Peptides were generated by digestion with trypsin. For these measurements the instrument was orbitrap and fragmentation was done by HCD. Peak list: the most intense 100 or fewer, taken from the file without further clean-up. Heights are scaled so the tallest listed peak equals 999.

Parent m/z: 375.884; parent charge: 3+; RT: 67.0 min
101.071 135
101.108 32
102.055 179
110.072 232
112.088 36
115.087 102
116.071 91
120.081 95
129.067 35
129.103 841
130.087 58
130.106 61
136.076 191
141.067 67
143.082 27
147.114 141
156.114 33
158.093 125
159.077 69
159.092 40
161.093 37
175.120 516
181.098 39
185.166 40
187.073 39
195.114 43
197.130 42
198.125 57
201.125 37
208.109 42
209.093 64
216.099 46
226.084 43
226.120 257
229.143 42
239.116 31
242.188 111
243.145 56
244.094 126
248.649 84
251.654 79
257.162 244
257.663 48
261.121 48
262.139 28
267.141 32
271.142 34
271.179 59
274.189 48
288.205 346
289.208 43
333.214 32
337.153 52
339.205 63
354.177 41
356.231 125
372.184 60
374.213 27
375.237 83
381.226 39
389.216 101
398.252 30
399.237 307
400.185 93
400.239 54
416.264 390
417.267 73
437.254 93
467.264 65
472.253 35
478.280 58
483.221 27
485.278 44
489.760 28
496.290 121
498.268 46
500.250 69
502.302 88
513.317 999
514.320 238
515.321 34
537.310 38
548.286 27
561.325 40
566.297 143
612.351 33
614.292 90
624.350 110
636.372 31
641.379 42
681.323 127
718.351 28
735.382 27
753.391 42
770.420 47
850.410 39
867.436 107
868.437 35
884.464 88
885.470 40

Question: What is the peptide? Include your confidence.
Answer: LKNEQPQIR - high

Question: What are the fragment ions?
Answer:
| m/z | ion |
|---|---|
| 513.317 | y4 |
| 175.120 | y1 |
| 416.264 | y3 |
| 288.205 | y2 |
| 399.237 | y3-17 |
| 226.120 | internal QP |
| 257.162 | y4^2 |
| 514.320 | y4 isotope |
| 102.055 | immonium E |
| 101.071 | immonium Q |
| 244.094 | internal NE |
| 356.231 | b3 |
| 158.093 | y1-17 |
| 496.290 | y4-17 |
| 242.188 | b2 |
| 624.350 | y5-17 |
| 867.436 | y7-17 |
| 884.464 | y7 |
| 248.649 | y4-17^2 |
| 417.267 | y3 isotope |
| 500.250 | internal KNEQ |
| 467.264 | b4-18 |
| 339.205 | b3-17 |
| 271.179 | y2-17 |
| 198.125 | internal QP-28 |
| 243.145 | internal KN |
| 400.239 | y3-17 isotope |
| 257.663 | y4^2 isotope |
| 770.420 | y6 |
| 498.268 | y8-17^2 |
| 216.099 | internal NE-28 |
| 485.278 | b4 |
| 226.084 | internal NE-18 |
| 289.208 | y2 isotope |
| 753.391 | y6-17 |
| 641.379 | y5 |
| 354.177 | internal QPQ |
| 885.470 | y7 isotope |
| 112.088 | immonium R-17 |
| 868.437 | y7-17 isotope |
| 515.321 | y4 2nd isotope |
| 101.108 | immonium K |
| 398.252 | y3-18 |
| 483.221 | internal EQPQ |

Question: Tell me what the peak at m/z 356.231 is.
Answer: Peak m/z 356.231 -> b3: the first 3 residues (LKN), charge 1+.

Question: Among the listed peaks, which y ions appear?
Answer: y1, y2, y3, y4, y5, y6 and y7.